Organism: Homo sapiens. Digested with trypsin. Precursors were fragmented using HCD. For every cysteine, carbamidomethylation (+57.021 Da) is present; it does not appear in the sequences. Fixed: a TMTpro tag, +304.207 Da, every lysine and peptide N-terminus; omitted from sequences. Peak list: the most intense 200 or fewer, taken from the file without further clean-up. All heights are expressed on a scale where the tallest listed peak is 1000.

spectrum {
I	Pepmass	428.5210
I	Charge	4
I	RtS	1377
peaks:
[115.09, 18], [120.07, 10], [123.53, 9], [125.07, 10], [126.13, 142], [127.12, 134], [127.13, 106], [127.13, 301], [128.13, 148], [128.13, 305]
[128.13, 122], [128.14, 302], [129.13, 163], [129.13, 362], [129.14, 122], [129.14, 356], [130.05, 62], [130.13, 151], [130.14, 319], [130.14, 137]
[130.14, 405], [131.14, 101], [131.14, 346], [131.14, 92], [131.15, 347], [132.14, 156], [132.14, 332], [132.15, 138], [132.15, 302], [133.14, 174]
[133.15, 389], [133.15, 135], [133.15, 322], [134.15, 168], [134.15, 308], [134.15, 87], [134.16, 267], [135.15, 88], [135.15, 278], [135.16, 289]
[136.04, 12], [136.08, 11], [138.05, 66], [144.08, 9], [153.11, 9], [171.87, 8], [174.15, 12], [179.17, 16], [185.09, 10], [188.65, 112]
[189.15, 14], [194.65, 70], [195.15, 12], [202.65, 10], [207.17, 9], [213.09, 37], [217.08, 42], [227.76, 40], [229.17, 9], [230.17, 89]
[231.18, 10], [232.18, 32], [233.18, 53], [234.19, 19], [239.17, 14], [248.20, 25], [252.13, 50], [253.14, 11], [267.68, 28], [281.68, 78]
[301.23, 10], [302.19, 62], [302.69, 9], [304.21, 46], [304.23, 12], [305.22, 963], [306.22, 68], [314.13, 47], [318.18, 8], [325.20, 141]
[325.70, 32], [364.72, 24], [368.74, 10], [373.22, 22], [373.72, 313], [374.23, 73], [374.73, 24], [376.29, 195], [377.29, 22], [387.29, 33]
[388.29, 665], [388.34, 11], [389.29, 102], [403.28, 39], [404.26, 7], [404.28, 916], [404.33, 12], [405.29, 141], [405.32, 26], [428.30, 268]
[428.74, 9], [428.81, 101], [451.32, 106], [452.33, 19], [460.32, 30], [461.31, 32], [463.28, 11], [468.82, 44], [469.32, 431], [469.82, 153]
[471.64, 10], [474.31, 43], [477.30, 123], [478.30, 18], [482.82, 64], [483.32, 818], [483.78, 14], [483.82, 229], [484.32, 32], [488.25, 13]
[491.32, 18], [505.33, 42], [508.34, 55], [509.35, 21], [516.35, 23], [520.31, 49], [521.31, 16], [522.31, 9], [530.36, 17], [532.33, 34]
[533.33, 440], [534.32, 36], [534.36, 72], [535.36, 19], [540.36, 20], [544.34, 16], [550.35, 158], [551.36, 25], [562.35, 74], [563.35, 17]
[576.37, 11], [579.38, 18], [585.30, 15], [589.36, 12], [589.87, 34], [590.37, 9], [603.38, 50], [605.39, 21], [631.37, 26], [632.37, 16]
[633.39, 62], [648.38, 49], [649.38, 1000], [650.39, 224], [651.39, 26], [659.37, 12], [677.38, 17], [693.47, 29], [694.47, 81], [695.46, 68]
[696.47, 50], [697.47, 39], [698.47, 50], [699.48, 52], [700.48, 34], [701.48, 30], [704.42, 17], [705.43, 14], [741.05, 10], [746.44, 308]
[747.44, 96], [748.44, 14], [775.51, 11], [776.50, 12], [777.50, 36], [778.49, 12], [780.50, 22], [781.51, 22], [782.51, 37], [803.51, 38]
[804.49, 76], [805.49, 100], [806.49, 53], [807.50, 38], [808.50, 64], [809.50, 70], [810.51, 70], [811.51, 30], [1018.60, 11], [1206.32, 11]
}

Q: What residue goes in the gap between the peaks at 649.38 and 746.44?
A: Gap: 97.06 | Match: proline (P) | Residue mass: 97.05

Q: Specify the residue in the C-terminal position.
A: Lysine, symbol K.

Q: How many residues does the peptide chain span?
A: The peptide has 7 residues.

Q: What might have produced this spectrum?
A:
1) VEKPDT[Dehydrated]K (fairly high)

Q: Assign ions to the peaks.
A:
126.13: reporter ion
127.12: reporter ion
127.13: reporter ion
127.13: reporter ion
128.13: reporter ion
128.13: reporter ion
128.13: reporter ion
128.14: reporter ion
129.13: reporter ion
129.13: reporter ion
129.14: reporter ion
129.14: reporter ion
130.13: reporter ion
130.14: reporter ion
130.14: reporter ion
130.14: reporter ion
131.14: reporter ion
131.14: reporter ion
131.14: reporter ion
131.15: reporter ion
132.14: reporter ion
132.14: reporter ion
132.15: reporter ion
132.15: reporter ion
133.14: reporter ion
133.15: reporter ion
133.15: reporter ion
133.15: reporter ion
134.15: reporter ion
134.15: reporter ion
134.15: reporter ion
134.16: reporter ion
135.15: reporter ion
135.15: reporter ion
135.16: reporter ion
185.09: internal-PD-CO
213.09: internal-PD
267.68: y2 2+
305.22: tag ion
306.22: tag ion 13C
325.20: y3 2+
325.70: y3 2+ 13C
364.72: y4-H2O 2+
373.72: y4 2+
374.23: y4 2+ 13C
374.73: y4 2+ 13C2
376.29: a1
377.29: a1 13C
404.28: b1
405.29: b1 13C
451.32: y1
452.33: y1 13C
474.31: b3-H2O 2+
483.32: b3 2+
483.82: b3 2+ 13C
484.32: b3 2+ 13C2
505.33: a2
516.35: y2-H2O
530.36: internal-KP
533.33: b2
534.36: y2
535.36: y2 13C
544.34: internal-EK-H2O
562.35: internal-EK
563.35: internal-EK 13C
589.36: b5 2+
589.87: y5 2+
590.37: y5 2+ 13C
631.37: y3-H2O
632.37: y3-NH3
649.38: y3
650.39: y3 13C
651.39: y3 13C2
746.44: y4
747.44: y4 13C
748.44: y4 13C2